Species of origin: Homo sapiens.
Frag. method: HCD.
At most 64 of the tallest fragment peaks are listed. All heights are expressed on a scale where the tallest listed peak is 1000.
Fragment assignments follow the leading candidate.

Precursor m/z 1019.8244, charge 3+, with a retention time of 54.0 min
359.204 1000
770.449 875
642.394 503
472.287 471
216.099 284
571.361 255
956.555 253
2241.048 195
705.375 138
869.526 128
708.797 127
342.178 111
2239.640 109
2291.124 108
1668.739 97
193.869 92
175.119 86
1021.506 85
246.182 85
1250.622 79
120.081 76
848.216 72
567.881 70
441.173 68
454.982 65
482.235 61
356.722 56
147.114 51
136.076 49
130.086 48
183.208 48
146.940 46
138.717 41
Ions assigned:
imm. F: 120.08
imm. Y: 136.08
y(1): 175.12
b(2): 216.10
y(3)-17: 342.18
y(3): 359.20
b(4)-18: 441.17
y(4): 472.29
y(5): 571.36
y(6): 642.39
y(7): 770.45
y(8): 869.53
y(9): 956.56
Peptide matches:
  NTNEFLIDVDK(+42.01)GENYC(+57.02)FSVQAVIPSR | 0.55
  (+42.01)-NTNEFLIDVDKGENYC(+57.02)FSVQAVIPSR | 0.30
These differ only in where the modification sits.
Source protein: Tissue factor (F3, P13726)
Protein positions: 203-228
Taxon: Homo sapiens